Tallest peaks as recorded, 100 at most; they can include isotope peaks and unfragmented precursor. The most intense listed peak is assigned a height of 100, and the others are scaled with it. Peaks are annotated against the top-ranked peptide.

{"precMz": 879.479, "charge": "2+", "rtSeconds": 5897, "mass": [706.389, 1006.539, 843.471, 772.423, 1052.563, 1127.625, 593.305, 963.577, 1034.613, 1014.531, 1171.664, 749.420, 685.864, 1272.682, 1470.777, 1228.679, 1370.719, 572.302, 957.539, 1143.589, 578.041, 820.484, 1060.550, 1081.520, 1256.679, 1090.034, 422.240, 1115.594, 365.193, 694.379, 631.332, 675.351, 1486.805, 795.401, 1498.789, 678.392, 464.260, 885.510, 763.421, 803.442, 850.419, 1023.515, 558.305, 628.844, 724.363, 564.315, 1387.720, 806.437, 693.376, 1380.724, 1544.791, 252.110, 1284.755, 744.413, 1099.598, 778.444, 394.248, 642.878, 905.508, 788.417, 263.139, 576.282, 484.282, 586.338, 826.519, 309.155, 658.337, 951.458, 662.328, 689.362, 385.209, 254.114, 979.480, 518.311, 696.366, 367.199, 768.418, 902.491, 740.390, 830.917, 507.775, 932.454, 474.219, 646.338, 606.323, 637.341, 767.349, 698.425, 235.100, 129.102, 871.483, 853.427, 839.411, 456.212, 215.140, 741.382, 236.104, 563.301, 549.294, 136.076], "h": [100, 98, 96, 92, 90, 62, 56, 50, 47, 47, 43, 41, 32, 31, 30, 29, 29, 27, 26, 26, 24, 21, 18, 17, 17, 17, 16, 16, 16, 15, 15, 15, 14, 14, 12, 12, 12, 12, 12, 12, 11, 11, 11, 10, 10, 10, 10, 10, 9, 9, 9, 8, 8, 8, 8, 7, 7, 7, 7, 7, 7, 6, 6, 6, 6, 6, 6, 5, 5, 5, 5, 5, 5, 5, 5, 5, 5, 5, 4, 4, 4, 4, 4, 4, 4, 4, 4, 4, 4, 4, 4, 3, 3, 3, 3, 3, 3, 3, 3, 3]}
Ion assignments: b2 at 252.110 | int(PPN) at 309.155 | b3 at 365.193 | int(LPSS) at 385.209 | int(IPPN) at 422.240 | b4 at 464.260 | b9 2+ at 507.775 | b10 2+ at 564.315 | b5-NH3 at 576.282 | b5 at 593.305 | int(PPNLPS) at 606.323 | y6 at 631.332 | a6 at 678.392 | b6-NH3 at 689.362 | b6 at 706.389 | y7 at 744.413 | b7 at 803.442 | b9 at 1014.531 | y10 at 1052.563 | b10 at 1127.625 | b13-H2O at 1380.724
Top candidate: NHLVEIPPNLPSSLVE
Confidence: firm, 99%
Modifications: none
Monoisotopic mass: 1756.9359 Da
Cleavages seen: 8 of 15
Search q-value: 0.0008
Termini: one end was not made by the enzyme
Stretches of unproven order: N1-H2, P8-N9, P11-E16

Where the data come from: Taxon: Mus musculus. Proteins were digested with trypsin. The measurements were made on Q Exactive.